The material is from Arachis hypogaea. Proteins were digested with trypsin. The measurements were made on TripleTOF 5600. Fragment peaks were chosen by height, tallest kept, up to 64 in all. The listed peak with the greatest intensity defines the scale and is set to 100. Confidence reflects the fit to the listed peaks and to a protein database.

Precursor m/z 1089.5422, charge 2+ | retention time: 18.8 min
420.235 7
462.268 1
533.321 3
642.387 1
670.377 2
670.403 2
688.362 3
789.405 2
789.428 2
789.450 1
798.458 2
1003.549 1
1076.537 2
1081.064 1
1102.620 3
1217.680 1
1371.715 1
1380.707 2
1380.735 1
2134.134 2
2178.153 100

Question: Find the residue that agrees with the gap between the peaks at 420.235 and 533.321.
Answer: Observed 113.086, residue mass 113.084, matched to leucine or isoleucine (L/I).

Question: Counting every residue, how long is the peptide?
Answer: The peptide has 16 residues.

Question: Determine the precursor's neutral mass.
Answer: Taking the proton mass 1.00728 off the m/z and then multiplying by 2 gives 2177.070 Da.

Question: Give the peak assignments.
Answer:
y4 462.268
y6 +PE 688.362
y7 +T 789.405
y9 +TI 1003.549
y10 +V 1102.620
y12 +YD 1380.707
b1 +[+304.2054]-D 420.235
b2 +L 533.321
b3 +H 670.377
b6 +QYD 1076.537
b9-H2O 1371.715
a3 642.387
precursor-NH3 2+ 1081.064

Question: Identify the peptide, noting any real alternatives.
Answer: [+304.2054]-DLHQYDVTITPEVTSR, 99%

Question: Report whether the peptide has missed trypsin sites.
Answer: Missed sites: 0.